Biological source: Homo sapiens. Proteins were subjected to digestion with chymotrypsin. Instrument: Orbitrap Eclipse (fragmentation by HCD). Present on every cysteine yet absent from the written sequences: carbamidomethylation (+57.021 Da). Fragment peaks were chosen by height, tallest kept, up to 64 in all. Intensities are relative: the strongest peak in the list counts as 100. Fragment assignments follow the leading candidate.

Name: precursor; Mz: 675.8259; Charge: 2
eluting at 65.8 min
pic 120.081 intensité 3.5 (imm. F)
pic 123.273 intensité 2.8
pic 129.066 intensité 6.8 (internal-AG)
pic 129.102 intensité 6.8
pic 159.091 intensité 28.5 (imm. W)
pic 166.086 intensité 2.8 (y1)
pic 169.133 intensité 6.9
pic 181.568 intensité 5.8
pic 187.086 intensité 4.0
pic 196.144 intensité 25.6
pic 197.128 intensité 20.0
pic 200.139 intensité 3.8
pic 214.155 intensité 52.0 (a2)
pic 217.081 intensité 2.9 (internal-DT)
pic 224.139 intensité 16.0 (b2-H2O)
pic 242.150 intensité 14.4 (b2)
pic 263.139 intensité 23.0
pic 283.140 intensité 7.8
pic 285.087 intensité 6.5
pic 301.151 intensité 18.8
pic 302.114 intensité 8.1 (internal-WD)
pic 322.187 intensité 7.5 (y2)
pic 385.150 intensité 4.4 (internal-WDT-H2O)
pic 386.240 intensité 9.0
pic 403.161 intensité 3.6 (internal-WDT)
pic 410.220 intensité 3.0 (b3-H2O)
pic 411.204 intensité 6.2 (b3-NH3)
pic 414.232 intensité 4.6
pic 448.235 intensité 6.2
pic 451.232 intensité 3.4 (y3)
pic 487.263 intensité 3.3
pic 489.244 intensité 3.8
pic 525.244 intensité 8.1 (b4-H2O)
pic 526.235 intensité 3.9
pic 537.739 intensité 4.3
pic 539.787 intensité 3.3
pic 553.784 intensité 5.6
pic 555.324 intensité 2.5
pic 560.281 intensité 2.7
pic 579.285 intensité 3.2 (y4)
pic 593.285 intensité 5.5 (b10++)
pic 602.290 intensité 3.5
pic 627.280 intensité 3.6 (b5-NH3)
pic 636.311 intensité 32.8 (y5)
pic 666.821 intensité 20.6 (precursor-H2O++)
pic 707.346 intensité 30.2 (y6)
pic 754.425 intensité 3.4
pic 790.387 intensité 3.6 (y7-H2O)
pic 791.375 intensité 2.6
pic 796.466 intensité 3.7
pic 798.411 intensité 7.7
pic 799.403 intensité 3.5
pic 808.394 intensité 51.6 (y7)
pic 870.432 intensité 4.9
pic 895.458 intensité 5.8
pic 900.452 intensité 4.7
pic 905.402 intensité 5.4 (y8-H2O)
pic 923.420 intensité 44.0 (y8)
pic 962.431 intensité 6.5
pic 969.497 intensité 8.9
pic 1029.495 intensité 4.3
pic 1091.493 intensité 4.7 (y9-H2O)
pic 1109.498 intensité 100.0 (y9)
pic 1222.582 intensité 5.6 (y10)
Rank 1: QIWDTAGQERF
Estimated probability: 60%
Competing matches: QLWDTAGQERF (35%)
Precursor neutral mass: 1349.637 Da